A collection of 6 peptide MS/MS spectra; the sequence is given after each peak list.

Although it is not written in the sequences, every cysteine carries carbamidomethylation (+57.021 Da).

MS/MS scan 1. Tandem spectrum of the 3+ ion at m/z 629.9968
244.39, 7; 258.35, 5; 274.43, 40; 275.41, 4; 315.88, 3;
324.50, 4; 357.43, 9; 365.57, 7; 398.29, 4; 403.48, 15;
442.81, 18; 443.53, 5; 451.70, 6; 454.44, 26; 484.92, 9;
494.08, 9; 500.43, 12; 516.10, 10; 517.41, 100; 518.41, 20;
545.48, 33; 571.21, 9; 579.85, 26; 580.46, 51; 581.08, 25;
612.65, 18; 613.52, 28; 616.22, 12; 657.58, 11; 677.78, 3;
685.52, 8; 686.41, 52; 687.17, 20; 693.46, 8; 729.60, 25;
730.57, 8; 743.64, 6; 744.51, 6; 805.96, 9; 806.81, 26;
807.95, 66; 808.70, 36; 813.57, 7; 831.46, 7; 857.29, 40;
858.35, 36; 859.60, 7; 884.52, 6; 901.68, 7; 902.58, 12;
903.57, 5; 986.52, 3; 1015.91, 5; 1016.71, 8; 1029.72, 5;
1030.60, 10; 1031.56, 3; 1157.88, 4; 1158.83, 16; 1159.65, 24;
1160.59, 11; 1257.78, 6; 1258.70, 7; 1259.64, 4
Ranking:
1. LPLFN[Deamidated]ASSAQEVLNEVR (95%)
Error: -2.8 ppm
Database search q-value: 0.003
From protein: Ribulose bisphosphate carboxylase small subunit (cbbS, Q44178)
Protein positions: 58-74
Fragment matches: [(274.43, "y2"), (403.48, "y3"), (517.41, "y4"), (315.88, "y5^2"), (729.60, "y6"), (365.57, "y6^2"), (986.52, "y8"), (494.08, "y8^2"), (324.50, "b3"), (657.58, "b6"), (744.51, "b7"), (831.46, "b8"), (902.58, "b9"), (1030.60, "b10"), (516.10, "b10^2"), (1159.65, "b11"), (580.46, "b11^2"), (1258.70, "b12"), (686.41, "b13^2"), (743.64, "b14^2"), (807.95, "b15^2"), (857.29, "b16^2"), (500.43, "y4-17"), (613.52, "y5-17"), (484.92, "y8-18^2"), (813.57, "b8-18"), (884.52, "b9-18"), (442.81, "b9-18^2"), (518.41, "y4 iso1"), (730.57, "y6 iso1"), (903.57, "b9 iso1"), (1031.56, "b10 iso1"), (1160.59, "b11 iso1"), (1259.64, "b12 iso1")]

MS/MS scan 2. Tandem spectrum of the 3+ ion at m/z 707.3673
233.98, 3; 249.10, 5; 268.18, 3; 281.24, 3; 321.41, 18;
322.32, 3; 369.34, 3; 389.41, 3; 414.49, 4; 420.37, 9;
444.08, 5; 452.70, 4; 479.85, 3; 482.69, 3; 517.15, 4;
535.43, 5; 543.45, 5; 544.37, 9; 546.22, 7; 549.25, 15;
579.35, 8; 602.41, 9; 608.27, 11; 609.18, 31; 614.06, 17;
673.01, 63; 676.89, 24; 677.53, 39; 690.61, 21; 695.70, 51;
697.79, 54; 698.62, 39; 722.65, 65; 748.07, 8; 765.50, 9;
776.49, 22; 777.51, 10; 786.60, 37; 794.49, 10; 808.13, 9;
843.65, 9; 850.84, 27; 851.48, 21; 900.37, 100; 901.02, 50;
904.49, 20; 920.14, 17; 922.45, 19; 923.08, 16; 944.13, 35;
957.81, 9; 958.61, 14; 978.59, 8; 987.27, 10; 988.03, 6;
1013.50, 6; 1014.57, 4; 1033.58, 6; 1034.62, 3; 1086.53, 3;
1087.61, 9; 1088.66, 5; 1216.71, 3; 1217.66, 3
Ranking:
1. YILRPDLSEEQVQEVSSK (99%)
Error: +0.2 ppm
From protein: Small ribosomal subunit protein bS6 (rpsF, B1XP08)
Protein positions: 9-26
Fragment matches: [(321.41, "y3"), (420.37, "y4"), (549.25, "y5"), (677.53, "y6"), (776.49, "y7"), (904.49, "y8"), (1033.58, "y9"), (922.45, "y16^2"), (546.22, "b4"), (958.61, "b8"), (479.85, "b8^2"), (1087.61, "b9"), (544.37, "b9^2"), (1216.71, "b10"), (609.18, "b10^2"), (673.01, "b11^2"), (722.65, "b12^2"), (786.60, "b13^2"), (850.84, "b14^2"), (900.37, "b15^2"), (944.13, "b16^2"), (535.43, "b9-18^2"), (249.10, "a2"), (843.65, "a7"), (777.51, "y7 iso1"), (1034.62, "y9 iso1"), (1088.66, "b9 iso1"), (1217.66, "b10 iso1")]

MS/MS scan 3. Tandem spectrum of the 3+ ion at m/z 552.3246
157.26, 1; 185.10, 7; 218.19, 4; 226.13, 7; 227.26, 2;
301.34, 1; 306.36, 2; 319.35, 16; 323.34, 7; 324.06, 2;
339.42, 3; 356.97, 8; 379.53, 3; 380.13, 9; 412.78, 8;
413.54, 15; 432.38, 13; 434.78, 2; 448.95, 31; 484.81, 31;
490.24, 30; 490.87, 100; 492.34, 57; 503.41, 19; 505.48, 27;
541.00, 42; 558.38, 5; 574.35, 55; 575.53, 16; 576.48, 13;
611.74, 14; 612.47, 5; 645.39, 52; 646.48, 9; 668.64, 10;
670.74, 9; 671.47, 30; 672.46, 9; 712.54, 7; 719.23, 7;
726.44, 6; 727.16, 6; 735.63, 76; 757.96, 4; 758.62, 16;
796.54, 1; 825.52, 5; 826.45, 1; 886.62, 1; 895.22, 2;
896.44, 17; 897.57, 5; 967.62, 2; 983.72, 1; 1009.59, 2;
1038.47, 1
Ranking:
1. IAPEFLPQIAAALTAK selected as M+1 (99%)
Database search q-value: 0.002
From protein: Gamma-glutamyl phosphate reductase (proA, B1XLA4)
Protein positions: 266-281
Fragment matches: [(218.19, "y2"), (319.35, "y3"), (432.38, "y4"), (503.41, "y5"), (574.35, "y6"), (645.39, "y7"), (323.34, "y7^2"), (758.62, "y8"), (380.13, "y8^2"), (886.62, "y9"), (983.72, "y10"), (492.34, "y10^2"), (735.63, "y14^2"), (185.10, "b2"), (558.38, "b5"), (671.47, "b6"), (896.44, "b8"), (448.95, "b8^2"), (1009.59, "b9"), (505.48, "b9^2"), (541.00, "b10^2"), (611.74, "b12^2"), (668.64, "b13^2"), (719.23, "b14^2"), (575.53, "y6 iso1"), (646.48, "y7 iso1"), (672.46, "b6 iso1"), (897.57, "b8 iso1")]

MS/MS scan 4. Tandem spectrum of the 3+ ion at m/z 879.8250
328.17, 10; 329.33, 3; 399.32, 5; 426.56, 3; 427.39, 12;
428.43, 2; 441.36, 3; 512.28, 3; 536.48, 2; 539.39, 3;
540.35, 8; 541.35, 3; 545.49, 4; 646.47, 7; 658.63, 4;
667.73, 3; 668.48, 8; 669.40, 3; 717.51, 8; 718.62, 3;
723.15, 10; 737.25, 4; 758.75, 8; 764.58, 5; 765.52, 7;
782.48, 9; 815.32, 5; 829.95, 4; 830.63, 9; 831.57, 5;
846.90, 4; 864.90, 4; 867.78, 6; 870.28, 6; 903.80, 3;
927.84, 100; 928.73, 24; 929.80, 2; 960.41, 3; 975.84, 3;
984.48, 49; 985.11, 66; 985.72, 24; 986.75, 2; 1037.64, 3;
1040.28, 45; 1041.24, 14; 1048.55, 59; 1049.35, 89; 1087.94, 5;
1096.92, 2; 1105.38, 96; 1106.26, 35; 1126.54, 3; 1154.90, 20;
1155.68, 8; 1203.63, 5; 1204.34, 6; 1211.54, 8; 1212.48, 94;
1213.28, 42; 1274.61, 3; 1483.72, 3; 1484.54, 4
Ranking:
1. VIDVLQNPQLAEEDKILATPTLSK selected as M+2 (99%)
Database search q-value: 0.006
From protein: Circadian clock oscillator protein KaiB (kaiB, Q6L8L6)
Protein positions: 44-67
Fragment matches: [(545.49, "y5"), (646.47, "y6"), (717.51, "y7"), (830.63, "y8"), (536.48, "y10^2"), (658.63, "y12^2"), (723.15, "y13^2"), (758.75, "y14^2"), (815.32, "y15^2"), (927.84, "y17^2"), (984.48, "y18^2"), (1048.55, "y19^2"), (1105.38, "y20^2"), (1154.90, "y21^2"), (1212.48, "y22^2"), (328.17, "b3"), (427.39, "b4"), (540.35, "b5"), (668.48, "b6"), (782.48, "b7"), (903.80, "b16^2"), (765.52, "b7-17"), (428.43, "b4 iso1"), (541.35, "b5 iso1"), (669.40, "b6 iso1"), (718.62, "y7 iso1"), (831.57, "y8 iso1")]

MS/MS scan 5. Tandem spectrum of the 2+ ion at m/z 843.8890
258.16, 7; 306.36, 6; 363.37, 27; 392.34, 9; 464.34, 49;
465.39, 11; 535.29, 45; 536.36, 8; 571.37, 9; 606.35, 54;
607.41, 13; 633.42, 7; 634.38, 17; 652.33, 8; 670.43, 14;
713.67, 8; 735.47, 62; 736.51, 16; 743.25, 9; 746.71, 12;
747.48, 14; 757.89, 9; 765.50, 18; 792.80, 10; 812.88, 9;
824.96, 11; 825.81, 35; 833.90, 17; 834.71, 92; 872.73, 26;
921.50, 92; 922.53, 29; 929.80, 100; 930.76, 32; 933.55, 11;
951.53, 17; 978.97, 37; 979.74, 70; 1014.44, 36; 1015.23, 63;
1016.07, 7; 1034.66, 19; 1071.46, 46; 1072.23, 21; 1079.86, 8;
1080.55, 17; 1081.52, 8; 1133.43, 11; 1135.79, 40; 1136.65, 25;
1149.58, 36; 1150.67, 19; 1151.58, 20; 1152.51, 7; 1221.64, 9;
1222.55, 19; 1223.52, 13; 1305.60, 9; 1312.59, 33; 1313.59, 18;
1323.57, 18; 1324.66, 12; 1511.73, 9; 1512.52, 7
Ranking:
1. EMIYDLWEAATGMR selected as M+1 (99%)
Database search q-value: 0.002
From protein: NAD(P)H-quinone oxidoreductase subunit H (ndhH, Q8KX37)
Protein positions: 139-152
Fragment matches: [(306.36, "y2"), (363.37, "y3"), (464.34, "y4"), (535.29, "y5"), (606.35, "y6"), (735.47, "y7"), (921.50, "y8"), (1034.66, "y9"), (1149.58, "y10"), (1312.59, "y11"), (713.67, "y12^2"), (652.33, "b5"), (765.50, "b6"), (951.53, "b7"), (1080.55, "b8"), (1151.58, "b9"), (1222.55, "b10"), (1323.57, "b11"), (1511.73, "b13"), (634.38, "b5-18"), (747.48, "b6-18"), (933.55, "b7-18"), (1305.60, "b11-18"), (834.71, "p-18^2"), (465.39, "y4 iso1"), (536.36, "y5 iso1"), (607.41, "y6 iso1"), (736.51, "y7 iso1"), (922.53, "y8 iso1"), (1081.52, "b8 iso1"), (1150.67, "y10 iso1"), (1152.51, "b9 iso1"), (1223.52, "b10 iso1"), (1313.59, "y11 iso1"), (1324.66, "b11 iso1")]

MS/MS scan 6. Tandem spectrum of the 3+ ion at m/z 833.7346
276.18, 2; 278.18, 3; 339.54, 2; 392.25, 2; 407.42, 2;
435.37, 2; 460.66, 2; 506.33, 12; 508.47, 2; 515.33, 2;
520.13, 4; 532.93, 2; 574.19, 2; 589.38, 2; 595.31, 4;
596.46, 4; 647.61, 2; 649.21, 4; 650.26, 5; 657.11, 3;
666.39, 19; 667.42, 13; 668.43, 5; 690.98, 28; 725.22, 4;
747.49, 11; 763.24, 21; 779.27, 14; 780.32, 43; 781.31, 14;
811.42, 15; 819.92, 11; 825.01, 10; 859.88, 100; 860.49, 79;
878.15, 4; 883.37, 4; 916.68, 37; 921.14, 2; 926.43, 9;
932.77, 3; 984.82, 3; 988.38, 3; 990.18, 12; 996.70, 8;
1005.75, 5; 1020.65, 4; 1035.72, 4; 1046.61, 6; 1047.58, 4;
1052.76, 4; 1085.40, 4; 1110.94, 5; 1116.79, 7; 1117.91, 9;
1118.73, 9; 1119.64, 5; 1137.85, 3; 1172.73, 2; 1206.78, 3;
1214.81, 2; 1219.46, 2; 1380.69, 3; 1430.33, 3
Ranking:
1. NYELFLPQLPDEIFLCGGGCR selected as M+1 (99%)
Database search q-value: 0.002
From protein: Anhydro-N-acetylmuramic acid kinase (anmK, B1XMP0)
Protein positions: 289-309
Fragment matches: [(392.25, "y3"), (506.33, "y5"), (666.39, "y6"), (779.27, "y7"), (926.43, "y8"), (1380.69, "y12"), (690.98, "y12^2"), (747.49, "y13^2"), (811.42, "y14^2"), (859.88, "y15^2"), (916.68, "y16^2"), (990.18, "y17^2"), (1046.61, "y18^2"), (278.18, "b2"), (407.42, "b3"), (780.32, "b6"), (1005.75, "b8"), (1118.73, "b9"), (657.11, "b11-18^2"), (781.31, "b6 iso1"), (1119.64, "b9 iso1")]

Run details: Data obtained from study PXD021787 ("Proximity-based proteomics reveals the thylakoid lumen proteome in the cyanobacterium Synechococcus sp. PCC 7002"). The study covers Synechococcus sp. and Picosynechococcus sp. PCC 7002. Proteins were proteolysed with trypsin. The peptides were measured on Q Exactive HF-X. Low-resolution MS/MS; allow 0.5 m/z on fragment masses.